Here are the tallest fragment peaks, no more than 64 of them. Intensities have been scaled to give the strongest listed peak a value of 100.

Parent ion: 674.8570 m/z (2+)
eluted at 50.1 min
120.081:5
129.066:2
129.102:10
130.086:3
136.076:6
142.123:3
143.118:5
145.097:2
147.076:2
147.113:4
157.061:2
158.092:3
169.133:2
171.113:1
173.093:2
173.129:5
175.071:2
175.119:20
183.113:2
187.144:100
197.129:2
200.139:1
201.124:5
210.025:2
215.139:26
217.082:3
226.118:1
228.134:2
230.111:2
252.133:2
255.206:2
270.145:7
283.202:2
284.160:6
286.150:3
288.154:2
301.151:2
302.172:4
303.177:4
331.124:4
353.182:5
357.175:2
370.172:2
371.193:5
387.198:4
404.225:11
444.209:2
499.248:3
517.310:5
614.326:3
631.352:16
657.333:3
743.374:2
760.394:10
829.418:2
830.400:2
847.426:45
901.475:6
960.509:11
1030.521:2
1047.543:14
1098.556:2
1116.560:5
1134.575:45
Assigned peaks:
ion	m/z
y1 +R	175.119
y2 +Q	303.177
y3 +T	404.225
y4 +I	517.310
y5 +N	631.352
y6 +E	760.394
y7 +S	847.426
y8 +L	960.509
y9 +S	1047.543
y10 +S	1134.575
b2 +TL	215.139
b3 +S	302.172
y1-NH3	158.092
y2-NH3	286.150
y3-NH3	387.198
y5-NH3	614.326
y6-NH3	743.374
y7-H2O	829.418
y7-NH3	830.400
y9-NH3	1030.521
y10-H2O	1116.560
b2-H2O	197.129
b3-H2O	284.160
b4-H2O	371.193
a2	187.144
internal SS-CO	147.076
internal SS-H2O	157.061
internal LS-CO	173.129
internal SS	175.071
internal LS-H2O	183.113
internal NI-CO	200.139
internal LS	201.124
internal SE	217.082
internal NI	228.134
internal TQ	230.111
internal LSS-H2O	270.145
internal LSS	288.154
internal SEN	331.124
internal ENI	357.175
internal LSEN	444.209
Leading candidate: TLSSLSENITQR
How sure: near certain
Other contenders: nothing close
Mods: none | Calculated monoisotopic mass: 1347.6994 Da | Backbone bonds with an ion: 10 of 11 | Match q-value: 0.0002 | Source protein: Methyl-accepting chemotaxis protein (TDE_1054, Q73NU8) | Location: 640-651 | Species: Treponema denticola | Measured neutral mass: 1347.699 Da | Order taken from the database: T1-L2

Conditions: The sample material stems from Treponema denticola ATCC 35405. Sample details: strain: ATCC 35405. The peptides come from proteins digested with trypsin. The peptides were measured on Q Exactive.